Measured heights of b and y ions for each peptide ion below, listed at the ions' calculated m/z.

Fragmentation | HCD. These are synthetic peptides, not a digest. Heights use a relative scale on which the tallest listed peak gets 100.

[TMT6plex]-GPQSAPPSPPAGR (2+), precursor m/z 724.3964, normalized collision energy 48
> 175.119;50 = y1
> 232.140;11 = y2
> 287.192;69 = b1
> 303.178;4 = y3
> 341.188;36 = y7^2
> 384.244;8 = b2
> 400.230;21 = y4
> 497.283;75 = y5
> 512.303;53 = b3
> 584.315;11 = y6
> 599.335;100 = b4
> 670.372;75 = b5
> 681.368;23 = y7
> 767.425;5 = b6
> 778.421;58 = y8
> 849.458;13 = y9
> 936.490;16 = y10
> 951.510;5 = b8
> 1161.601;4 = y12

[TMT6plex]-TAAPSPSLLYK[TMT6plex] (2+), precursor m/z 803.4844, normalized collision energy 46
> 331.218;94 = b1
> 376.276;30 = y1
> 402.255;100 = b2
> 473.292;52 = b3
> 539.339;23 = y2
> 567.342;2 = y8^2
> 570.345;3 = b4
> 652.423;9 = y3
> 657.377;10 = b5
> 765.507;3 = y4
> 841.462;4 = b7
> 852.539;2 = y5
> 949.592;3 = y6

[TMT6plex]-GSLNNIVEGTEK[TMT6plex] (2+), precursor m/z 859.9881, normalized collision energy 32
> 287.192;20 = b1
> 374.224;34 = b2
> 376.276;80 = y1
> 487.308;39 = b3
> 505.318;26 = y2
> 601.351;40 = b4
> 606.366;16 = y3
> 663.387;100 = y4
> 715.394;77 = b5
> 792.430;70 = y5
> 828.478;87 = b6
> 891.498;89 = y6
> 927.546;58 = b7
> 1004.583;22 = y7
> 1056.589;54 = b8
> 1113.610;10 = b9
> 1118.625;20 = y8
> 1214.658;13 = b10
> 1232.668;23 = y9
> 1343.700;19 = b11
> 1345.752;11 = y10
> 1432.785;6 = y11

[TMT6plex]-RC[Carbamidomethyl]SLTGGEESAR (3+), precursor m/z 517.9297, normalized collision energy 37
> 175.119;76 = y1
> 193.639;5 = b1^2
> 246.156;9 = y2
> 273.655;9 = b2^2
> 317.171;34 = b3^2
> 333.188;42 = y3
> 373.713;16 = b4^2
> 386.271;4 = b1
> 424.237;15 = b5^2
> 452.747;7 = b6^2
> 462.231;41 = y4
> 481.258;23 = b7^2
> 545.779;56 = b8^2
> 591.273;12 = y5
> 610.301;78 = b9^2
> 633.334;4 = b3
> 648.295;33 = y6
> 653.817;47 = b10^2
> 689.335;26 = b11^2
> 705.316;100 = y7
> 746.418;6 = b4
> 806.364;76 = y8
> 919.448;13 = y9
> 1006.480;10 = y10
> 1090.551;5 = b8
> 1166.511;6 = y11

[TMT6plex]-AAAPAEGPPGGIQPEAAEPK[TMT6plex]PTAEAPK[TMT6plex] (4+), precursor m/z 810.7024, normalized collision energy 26
> 301.207;2 = b1
> 372.244;3 = b2
> 376.276;4 = y1
> 423.250;1 = y6^2
> 443.282;18 = b3
> 471.777;2 = y7^2
> 473.328;13 = y2
> 544.366;4 = y3
> 611.371;16 = b5
> 632.028;21 = y14^3
> 673.408;2 = y4
> 674.714;2 = y15^3
> 698.932;37 = y9^2
> 712.409;3 = y16^3
> 740.414;33 = b6
> 744.445;2 = y5
> 763.453;9 = y10^2
> 797.435;69 = b7
> 798.972;12 = y11^2
> 815.125;17 = y20^3
> 834.132;4 = y21^3
> 834.490;24 = y12^2
> 894.488;3 = b8
> 899.012;5 = y13^2
> 942.546;8 = y7
> 947.538;100 = y14^2
> 1011.567;15 = y15^2
> 1048.562;4 = b10
> 1068.109;3 = y16^2
> 1096.620;2 = y17^2
> 1105.584;9 = b11
> 1125.131;2 = y18^2
> 1173.657;11 = y19^2
> 1218.668;12 = b12
> 1346.727;13 = b13
> 1348.718;4 = b24^2
> 1350.734;1 = y23^2
> 1396.856;2 = y9

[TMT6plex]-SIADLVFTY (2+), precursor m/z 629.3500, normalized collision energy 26
> 182.081;7 = y1
> 283.129;31 = y2
> 430.197;5 = y3
> 501.323;1 = b3
> 616.350;16 = b4
> 729.434;49 = b5
> 828.503;100 = b6
> 975.571;38 = b7
> 1076.619;2 = b8

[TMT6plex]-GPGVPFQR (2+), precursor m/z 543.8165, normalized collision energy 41
> 175.119;53 = y1
> 287.192;25 = b1
> 303.178;6 = y2
> 384.244;1 = b2
> 441.266;46 = b3
> 450.246;2 = y3
> 540.334;100 = b4
> 547.299;29 = y4
> 637.387;2 = b5
> 646.367;3 = y5
> 703.389;4 = y6
> 784.456;10 = b6
> 800.441;15 = y7

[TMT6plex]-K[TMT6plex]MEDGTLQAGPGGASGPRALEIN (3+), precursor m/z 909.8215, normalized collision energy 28
> 133.061;7 = y1
> 246.145;11 = y2
> 424.259;4 = b3^2
> 481.773;61 = b4^2
> 560.807;21 = b6^2
> 617.349;39 = b7^2
> 619.828;25 = y13^2
> 648.339;14 = y14^2
> 681.379;100 = b8^2
> 683.857;4 = y15^2
> 716.897;89 = b9^2
> 745.408;82 = b10^2
> 747.887;4 = y16^2
> 812.462;4 = y7
> 822.445;14 = b12^2
> 850.956;7 = b13^2
> 869.484;7 = y8
> 886.474;14 = b14^2
> 929.990;7 = b15^2
> 956.516;11 = y9
> 962.538;4 = b4
> 1027.553;4 = y10
> 1084.575;7 = y11
> 1085.078;4 = b18^2
> 1120.607;7 = b6
> 1141.596;4 = y12
> 1177.139;4 = b20^2
> 1233.691;7 = b7
> 1238.649;21 = y13
> 1241.660;11 = b21^2
> 1295.670;25 = y14
> 1361.750;7 = b8
> 1366.707;14 = y15
> 1432.787;7 = b9
> 1489.808;7 = b10

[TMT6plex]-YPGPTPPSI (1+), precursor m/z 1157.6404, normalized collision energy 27
> 316.187;1 = y3
> 393.234;16 = b1
> 413.239;33 = y4
> 490.286;2 = b2
> 547.308;6 = b3
> 611.340;3 = y6
> 668.361;2 = y7
> 745.408;38 = b5
> 765.414;100 = y8
> 1026.546;4 = b8

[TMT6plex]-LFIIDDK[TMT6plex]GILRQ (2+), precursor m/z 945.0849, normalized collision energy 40
> 147.076;4 = y1
> 303.178;8 = y2
> 343.254;100 = b1
> 416.262;9 = y3
> 472.316;22 = y6^2
> 490.323;83 = b2
> 529.346;3 = y4
> 529.830;12 = y7^2
> 586.367;9 = y5
> 603.407;41 = b3
> 652.405;4 = b7^2
> 680.916;6 = b8^2
> 716.491;12 = b4
> 737.458;6 = b9^2
> 773.961;4 = y11^2
> 794.000;4 = b10^2
> 831.518;26 = b5
> 872.050;7 = b11^2
> 943.625;79 = y6
> 946.545;23 = b6
> 1058.652;41 = y7
> 1173.679;9 = y8
> 1286.763;10 = y9
> 1360.824;3 = b8
> 1399.847;9 = y10
> 1546.915;18 = y11

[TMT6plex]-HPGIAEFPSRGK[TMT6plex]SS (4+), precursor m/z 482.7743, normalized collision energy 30
> 106.050;4 = y1
> 184.118;3 = b1^2
> 232.645;2 = b2^2
> 261.155;39 = b3^2
> 316.521;4 = y7^3
> 317.697;22 = b4^2
> 353.216;15 = b5^2
> 365.543;2 = y8^3
> 367.229;77 = b1
> 417.737;19 = b6^2
> 425.751;3 = y6^2
> 474.277;50 = y7^2
> 491.271;2 = b7^2
> 521.303;76 = b3
> 547.811;48 = y8^2
> 607.361;2 = y4
> 608.349;2 = b13^3
> 612.333;51 = y9^2
> 634.387;8 = b4
> 647.851;100 = y10^2
> 704.393;23 = y11^2
> 732.904;23 = y12^2
> 781.430;3 = y13^2
> 834.467;3 = b6

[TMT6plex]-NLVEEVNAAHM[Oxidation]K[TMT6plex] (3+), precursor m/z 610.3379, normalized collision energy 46
> 330.689;4 = y3^2
> 344.213;40 = b1
> 376.276;49 = y1
> 457.297;73 = b2
> 508.281;1 = y7^2
> 523.311;8 = y2
> 556.366;68 = b3
> 660.370;2 = y3
> 685.408;75 = b4
> 814.451;100 = b5
> 913.519;21 = b6
> 1027.562;18 = b7
> 1098.599;7 = b8
> 1169.636;3 = b9

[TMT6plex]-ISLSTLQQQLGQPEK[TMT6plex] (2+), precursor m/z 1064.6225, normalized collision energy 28
> 343.254;20 = b1
> 376.276;27 = y1
> 430.286;8 = b2
> 505.318;2 = y2
> 543.370;15 = b3
> 602.371;100 = y3
> 630.402;14 = b4
> 730.430;8 = y4
> 731.450;12 = b5
> 787.451;33 = y5
> 844.534;20 = b6
> 893.499;2 = y14^2
> 900.535;16 = y6
> 972.593;18 = b7
> 1028.594;14 = y7
> 1100.651;14 = b8
> 1156.652;12 = y8
> 1228.710;13 = b9
> 1284.711;11 = y9
> 1341.794;16 = b10
> 1397.795;5 = y10
> 1398.815;7 = b11
> 1498.843;7 = y11
> 1526.874;29 = b12
> 1585.875;5 = y12
> 1752.969;4 = b14
> 1785.991;4 = y14

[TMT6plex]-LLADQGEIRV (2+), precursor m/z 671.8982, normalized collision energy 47
> 118.086;2 = y1
> 274.187;13 = y2
> 343.254;100 = b1
> 387.271;46 = y3
> 456.338;57 = b2
> 527.375;41 = b3
> 573.336;6 = y5
> 642.402;80 = b4
> 701.394;47 = y6
> 770.461;14 = b5
> 827.482;23 = b6
> 887.458;5 = y8
> 956.525;14 = b7
> 1000.542;5 = y9